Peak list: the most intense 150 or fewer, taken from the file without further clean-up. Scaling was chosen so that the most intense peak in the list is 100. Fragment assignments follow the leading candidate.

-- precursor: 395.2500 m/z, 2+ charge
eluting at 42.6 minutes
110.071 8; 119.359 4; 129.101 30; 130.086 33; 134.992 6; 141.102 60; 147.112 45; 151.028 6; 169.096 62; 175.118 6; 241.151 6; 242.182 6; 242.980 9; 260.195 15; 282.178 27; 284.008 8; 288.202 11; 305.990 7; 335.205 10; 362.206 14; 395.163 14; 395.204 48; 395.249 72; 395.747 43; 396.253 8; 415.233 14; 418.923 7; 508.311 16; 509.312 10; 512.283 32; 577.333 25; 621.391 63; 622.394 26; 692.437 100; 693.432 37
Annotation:
| m/z | ion |
|---|---|
| 692.437 | y6 |
| 621.391 | y5 |
| 169.096 | b2 |
| 141.102 | a2 |
| 147.112 | y1 |
| 130.086 | y1-NH3 |
| 512.283 | b5-H2O |
| 129.101 | y1-H2O |
| 282.178 | b3 |
| 622.394 | y5 isotope |
| 508.311 | y4 |
| 260.195 | y2 |
| 362.206 | IFT internal |
| 509.312 | y4 isotope |
Proposed sequence: PAIFTIK (fairly high, 90%)
Modified residues: none; Monoisotopic mass: 788.4796 Da; Share of listed intensity explained: 60%; Bond coverage: 5 of 6; Organism: Homo sapiens

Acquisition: Biological source: Homo sapiens. Protease used: trypsin. Fragmentation technique: HCD.